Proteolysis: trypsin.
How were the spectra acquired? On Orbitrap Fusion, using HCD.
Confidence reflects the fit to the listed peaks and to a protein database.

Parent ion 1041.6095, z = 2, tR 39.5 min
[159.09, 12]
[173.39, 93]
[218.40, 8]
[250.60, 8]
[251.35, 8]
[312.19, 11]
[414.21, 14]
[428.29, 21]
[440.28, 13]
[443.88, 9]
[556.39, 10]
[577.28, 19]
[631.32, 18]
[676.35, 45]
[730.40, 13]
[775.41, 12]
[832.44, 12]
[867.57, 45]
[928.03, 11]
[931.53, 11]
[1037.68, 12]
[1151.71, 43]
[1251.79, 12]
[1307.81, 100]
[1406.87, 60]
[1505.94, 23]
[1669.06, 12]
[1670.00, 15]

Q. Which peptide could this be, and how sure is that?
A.
* GGIWYVVGVNGLPITKPLAK: high

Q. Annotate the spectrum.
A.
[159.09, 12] imm W
[173.39, 93] none
[218.40, 8] none
[250.60, 8] none
[251.35, 8] none
[312.19, 11] int. PIT
[414.21, 14] b4
[428.29, 21] y4
[440.28, 13] int. PITK
[443.88, 9] none
[556.39, 10] y5
[577.28, 19] b5
[631.32, 18] none
[676.35, 45] b6
[730.40, 13] none
[775.41, 12] b7
[832.44, 12] b8
[867.57, 45] y8
[928.03, 11] y17++
[931.53, 11] none
[1037.68, 12] y10
[1151.71, 43] y11
[1251.79, 12] none
[1307.81, 100] y13
[1406.87, 60] y14
[1505.94, 23] y15
[1669.06, 12] none
[1670.00, 15] none

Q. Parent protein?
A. Lipoprotein (FEAC_11300, A0A0D8FY41), residues 193 to 212.